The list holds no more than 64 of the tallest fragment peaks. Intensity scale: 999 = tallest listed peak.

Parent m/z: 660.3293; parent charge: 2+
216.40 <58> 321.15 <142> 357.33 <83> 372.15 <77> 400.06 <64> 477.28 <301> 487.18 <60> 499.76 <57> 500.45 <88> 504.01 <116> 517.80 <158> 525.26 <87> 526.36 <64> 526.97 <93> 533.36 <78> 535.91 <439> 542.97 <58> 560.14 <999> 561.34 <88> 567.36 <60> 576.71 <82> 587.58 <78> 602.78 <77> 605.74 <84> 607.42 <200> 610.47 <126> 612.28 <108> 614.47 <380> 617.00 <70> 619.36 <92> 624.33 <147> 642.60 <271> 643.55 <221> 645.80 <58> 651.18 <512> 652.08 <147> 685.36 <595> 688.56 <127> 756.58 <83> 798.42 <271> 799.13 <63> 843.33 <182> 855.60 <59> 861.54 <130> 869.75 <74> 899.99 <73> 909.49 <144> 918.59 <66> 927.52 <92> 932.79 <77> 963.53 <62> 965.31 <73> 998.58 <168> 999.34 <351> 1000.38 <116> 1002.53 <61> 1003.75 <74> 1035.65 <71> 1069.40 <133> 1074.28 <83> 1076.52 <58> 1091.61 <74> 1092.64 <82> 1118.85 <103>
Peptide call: SYAAEIAHGVSSK
Confidence: 90%
Modified residues: none | Share of listed intensity explained: 38% | Backbone bonds with an ion: 9 of 12 | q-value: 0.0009 | Taxon: Serendipita vermifera | Order not shown by the fragments: G9-V10, S11-K13
Peak assignments: 321.15 -> y3 | 477.28 -> y5 | 614.47 -> y6 | 685.36 -> y7 | 798.42 -> y8 | 927.52 -> y9 | 998.58 -> y10 | 499.76 -> y10++ | 1069.40 -> y11 | 617.00 -> y12++ | 843.33 -> b8 | 999.34 -> b10 | 909.49 -> y9-H2O | 651.18 -> prec-H2O++ | 1000.38 -> b10 13C

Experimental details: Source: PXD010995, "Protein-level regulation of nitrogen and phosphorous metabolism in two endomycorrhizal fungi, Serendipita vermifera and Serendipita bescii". Sample species: Serendipita vermifera MAFF 305830. Recorded for this sample: method: 2D LC-MS/MS, LTQ Orbitrap. The peptides result from digestion with trypsin. The fragment scans are low resolution (about ±0.5 m/z).